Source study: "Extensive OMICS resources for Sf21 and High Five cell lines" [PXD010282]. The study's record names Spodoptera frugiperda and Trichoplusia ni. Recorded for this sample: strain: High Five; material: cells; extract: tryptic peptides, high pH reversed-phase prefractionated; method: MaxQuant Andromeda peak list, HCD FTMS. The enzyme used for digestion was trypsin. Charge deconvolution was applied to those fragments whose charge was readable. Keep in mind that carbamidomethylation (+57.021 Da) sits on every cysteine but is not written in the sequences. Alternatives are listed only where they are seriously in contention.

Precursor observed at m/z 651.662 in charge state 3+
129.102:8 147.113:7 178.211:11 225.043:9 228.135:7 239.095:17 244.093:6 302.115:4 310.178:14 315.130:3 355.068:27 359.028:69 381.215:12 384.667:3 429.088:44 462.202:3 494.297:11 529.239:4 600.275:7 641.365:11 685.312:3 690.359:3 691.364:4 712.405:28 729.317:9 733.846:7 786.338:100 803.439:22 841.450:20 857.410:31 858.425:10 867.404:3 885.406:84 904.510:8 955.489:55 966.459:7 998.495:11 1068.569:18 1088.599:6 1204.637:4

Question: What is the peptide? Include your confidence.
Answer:
1. QRDEAEGVINEAFLAYK: 99%

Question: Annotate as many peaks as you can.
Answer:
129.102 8 y1-H2O
147.113 7 y1
178.211 11 n/a
225.043 9 n/a
228.135 7 IN internal
239.095 17 n/a
244.093 6 NE internal
302.115 4 n/a
310.178 14 y2
315.130 3 NEA internal
355.068 27 n/a
359.028 69 n/a
381.215 12 y3
384.667 3 b7-H2O 2+
429.088 44 n/a
462.202 3 NEAF internal
494.297 11 y4
529.239 4 b4
600.275 7 b5
641.365 11 y5
685.312 3 n/a
690.359 3 n/a
691.364 4 n/a
712.405 28 y6
729.317 9 b6
733.846 7 n/a
786.338 100 b7
803.439 22 n/a
841.450 20 y7
857.410 31 a8
858.425 10 n/a
867.404 3 b8-H2O
885.406 84 b8
904.510 8 n/a
955.489 55 y8
966.459 7 n/a
998.495 11 b9
1068.569 18 y9
1088.599 6 n/a
1204.637 4 n/a

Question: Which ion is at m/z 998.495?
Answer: You are looking at b9 at m/z 998.495, which corresponds to the first 9 residues (QRDEAEGVI), charge 1+.

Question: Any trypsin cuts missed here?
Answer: No cut occurred after R2, so the count is 1.